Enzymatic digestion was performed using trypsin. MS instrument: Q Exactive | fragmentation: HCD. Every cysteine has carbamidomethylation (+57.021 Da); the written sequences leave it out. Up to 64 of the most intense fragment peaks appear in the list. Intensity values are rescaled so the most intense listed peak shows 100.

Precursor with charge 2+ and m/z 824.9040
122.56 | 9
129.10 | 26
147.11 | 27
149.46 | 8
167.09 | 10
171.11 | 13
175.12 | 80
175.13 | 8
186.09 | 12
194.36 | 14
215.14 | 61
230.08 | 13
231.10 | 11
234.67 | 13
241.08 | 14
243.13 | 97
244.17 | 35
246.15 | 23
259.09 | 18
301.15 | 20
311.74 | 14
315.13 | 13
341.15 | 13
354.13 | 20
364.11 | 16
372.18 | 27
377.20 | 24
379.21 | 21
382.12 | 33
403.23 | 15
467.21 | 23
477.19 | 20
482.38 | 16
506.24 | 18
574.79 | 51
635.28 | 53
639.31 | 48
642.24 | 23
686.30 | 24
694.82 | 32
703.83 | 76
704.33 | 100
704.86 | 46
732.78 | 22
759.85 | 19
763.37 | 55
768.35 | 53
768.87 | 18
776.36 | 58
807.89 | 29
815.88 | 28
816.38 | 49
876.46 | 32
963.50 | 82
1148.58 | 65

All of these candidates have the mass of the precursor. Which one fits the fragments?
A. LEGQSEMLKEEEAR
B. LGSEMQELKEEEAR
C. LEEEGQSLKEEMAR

C fits best. b and y ions matched in the spectrum: 5 for A, 4 for B and 16 for C.

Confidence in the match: 99%
Marked peaks: 704.33 = y12^2+i; 243.13 = b2; 963.50 = y8; 175.12 = y1; 703.83 = y12^2; 1148.58 = y10; 215.14 = a2; 763.37 = y6; 768.35 = y13^2; 635.28 = y5; 574.79 = y10^2; 816.38 = parent-NH3^2; 639.31 = y11^2; 694.82 = y12-H2O^2; 876.46 = y7; 815.88 = parent-H2O^2; 372.18 = b3; 686.30 = b6; 377.20 = y3; 246.15 = y2; 759.85 = y13-NH3^2; 259.09 = EE internal; 506.24 = y4; 241.08 = EE-H2O internal; 315.13 = EGQ internal; 186.09 = GQ internal; 231.10 = EE-CO internal